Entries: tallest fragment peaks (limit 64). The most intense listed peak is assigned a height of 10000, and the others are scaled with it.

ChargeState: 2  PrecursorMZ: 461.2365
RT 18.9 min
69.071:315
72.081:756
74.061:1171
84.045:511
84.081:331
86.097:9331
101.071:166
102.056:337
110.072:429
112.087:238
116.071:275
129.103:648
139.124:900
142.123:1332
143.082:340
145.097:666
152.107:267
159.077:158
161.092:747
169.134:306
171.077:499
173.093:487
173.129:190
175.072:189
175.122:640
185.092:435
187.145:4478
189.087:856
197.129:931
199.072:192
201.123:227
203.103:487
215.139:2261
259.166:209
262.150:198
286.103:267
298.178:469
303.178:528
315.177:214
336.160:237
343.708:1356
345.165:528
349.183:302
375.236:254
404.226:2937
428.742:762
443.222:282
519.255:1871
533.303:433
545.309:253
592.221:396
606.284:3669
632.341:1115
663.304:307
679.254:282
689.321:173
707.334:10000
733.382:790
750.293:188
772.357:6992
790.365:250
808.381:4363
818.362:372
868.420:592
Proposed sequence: ITTSDTAGR
Confidence: 99%
Alternative assignments: none
Mods: none
Mass error: +2.3 ppm
Share of listed intensity explained: 67%
Cleavages seen: 7 of 8
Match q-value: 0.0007
Protein match: Uveal autoantigen with coiled-coil domains and ankyrin repeats (UACA, Q9BZF9)
Precursor neutral mass: 920.458 Da
Peaks accounted for: {"Imm-T": 74.061, "Imm-L/I": 86.097, "Imm-R-NH3": 112.087, "internal TA-CO": 145.097, "internal TS-CO": 161.092, "internal TS-H2O": 171.077, "internal TA": 173.093, "y_1": 175.122, "internal TT-H2O": 185.092, "a_2": 187.145, "internal TS": 189.087, "b_2-H2O": 197.129, "internal TT": 203.103, "b_2": 215.139, "b_3-H2O": 298.178, "y_3": 303.178, "y_7-H2O^2+": 345.165, "y_4": 404.226, "y_5": 519.255, "y_6": 606.284, "y_7-H2O": 689.321, "y_7": 707.334, "y_8-H2O": 790.365, "y_8": 808.381}

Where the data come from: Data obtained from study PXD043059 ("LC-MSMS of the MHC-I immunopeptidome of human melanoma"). Sample organism: Homo sapiens. Sample conditions: extract: MHC class I immunoprecipitated peptides. The samples were not digested with a protease. MS used: orbitrap.